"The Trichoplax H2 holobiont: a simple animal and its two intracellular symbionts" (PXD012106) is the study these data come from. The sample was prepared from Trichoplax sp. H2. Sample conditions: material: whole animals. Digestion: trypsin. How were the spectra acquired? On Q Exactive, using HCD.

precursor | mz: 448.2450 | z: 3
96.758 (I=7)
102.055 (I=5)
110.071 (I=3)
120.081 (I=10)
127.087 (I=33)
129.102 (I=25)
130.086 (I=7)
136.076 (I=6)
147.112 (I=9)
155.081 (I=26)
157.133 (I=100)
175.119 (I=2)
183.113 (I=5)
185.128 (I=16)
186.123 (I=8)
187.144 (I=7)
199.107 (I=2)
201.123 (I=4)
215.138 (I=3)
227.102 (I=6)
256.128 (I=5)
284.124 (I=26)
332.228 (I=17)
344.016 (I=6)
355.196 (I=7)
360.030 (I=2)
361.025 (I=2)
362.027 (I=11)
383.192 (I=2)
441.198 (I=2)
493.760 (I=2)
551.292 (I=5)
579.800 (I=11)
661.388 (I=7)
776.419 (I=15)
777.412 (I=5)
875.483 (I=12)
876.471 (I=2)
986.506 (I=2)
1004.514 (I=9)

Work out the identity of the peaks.
mz,ion
147.112,y1+
332.228,y3+
661.388,y6+
776.419,y7+
875.483,y8+
1004.514,y9+
551.292,y10++
579.800,y11++
185.128,b2+
129.102,y1-H2O+
130.086,y1-NH3+
986.506,y9-H2O+
493.760,y9-H2O++
157.133,a2+
127.087,internal GP-CO
155.081,internal GP
186.123,internal GK
187.144,internal TI-CO
199.107,internal PE-CO
215.138,internal TI
227.102,internal PE
284.124,internal GPE
383.192,internal GPEV
441.198,internal PEVD
102.055,imm. E

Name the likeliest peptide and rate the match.
AIGPEVDTIN[+0.9840]GKK
Estimated confidence: firm, 98%

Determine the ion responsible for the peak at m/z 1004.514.
The annotation at m/z 1004.514 is y9+, which stands for the last 9 residues (EVDTINGKK), charge 1+.

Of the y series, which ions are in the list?
y1, y3, y6, y7, y8, y9, y10 and y11.

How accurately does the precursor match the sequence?
By calculation the m/z is 448.2453, which means an error of -0.6 ppm.

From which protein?
Uncharacterized protein (TRIADDRAFT_60571, B3S8K5, Trichoplax adhaerens), residues 1039 to 1051.